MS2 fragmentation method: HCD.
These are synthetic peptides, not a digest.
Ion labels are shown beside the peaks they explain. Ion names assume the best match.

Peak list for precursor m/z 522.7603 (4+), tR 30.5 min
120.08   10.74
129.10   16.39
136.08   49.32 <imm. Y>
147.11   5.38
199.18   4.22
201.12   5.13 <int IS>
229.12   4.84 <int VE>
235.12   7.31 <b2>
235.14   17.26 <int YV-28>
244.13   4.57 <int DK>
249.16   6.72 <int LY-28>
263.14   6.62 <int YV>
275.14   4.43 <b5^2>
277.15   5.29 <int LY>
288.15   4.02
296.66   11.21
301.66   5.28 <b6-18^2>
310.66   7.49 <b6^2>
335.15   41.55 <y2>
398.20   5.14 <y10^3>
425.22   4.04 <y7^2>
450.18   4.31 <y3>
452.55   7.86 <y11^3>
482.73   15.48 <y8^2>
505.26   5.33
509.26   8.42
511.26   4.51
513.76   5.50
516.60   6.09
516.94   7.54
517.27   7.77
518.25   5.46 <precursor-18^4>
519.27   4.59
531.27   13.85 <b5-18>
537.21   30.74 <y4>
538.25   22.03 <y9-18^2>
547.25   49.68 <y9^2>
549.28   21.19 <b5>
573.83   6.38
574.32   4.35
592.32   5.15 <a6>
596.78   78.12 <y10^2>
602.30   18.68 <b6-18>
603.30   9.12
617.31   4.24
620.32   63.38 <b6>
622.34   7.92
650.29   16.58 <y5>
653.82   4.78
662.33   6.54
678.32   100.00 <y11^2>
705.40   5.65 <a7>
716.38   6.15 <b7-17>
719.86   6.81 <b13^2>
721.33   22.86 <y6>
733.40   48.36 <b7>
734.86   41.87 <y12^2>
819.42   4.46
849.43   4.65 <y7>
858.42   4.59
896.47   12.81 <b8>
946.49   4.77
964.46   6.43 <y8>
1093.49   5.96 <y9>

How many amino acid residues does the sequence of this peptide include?
18 residues long.

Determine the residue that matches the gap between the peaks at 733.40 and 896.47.
The spacing of 163.07 matches tyrosine (Y), whose residue mass is 163.06.

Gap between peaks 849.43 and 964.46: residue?
That is a gap of 115.03, so it matches aspartate (D) (residue mass 115.03).

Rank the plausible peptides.
PHINSALYVEDKAISDC(+57.02)R [99%]

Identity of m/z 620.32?
m/z 620.32 is labelled b6, which refers to the first 6 residues (PHINSA), charge 1+.

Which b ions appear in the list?
b2, b5, b6, b7, b8 and b13.

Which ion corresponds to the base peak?
m/z 678.32 represents y11^2, namely the last 11 residues (YVEDKAISDCR), charge 2+.

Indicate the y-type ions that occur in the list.
y2, y3, y4, y5, y6, y7, y8, y9, y10, y11 and y12.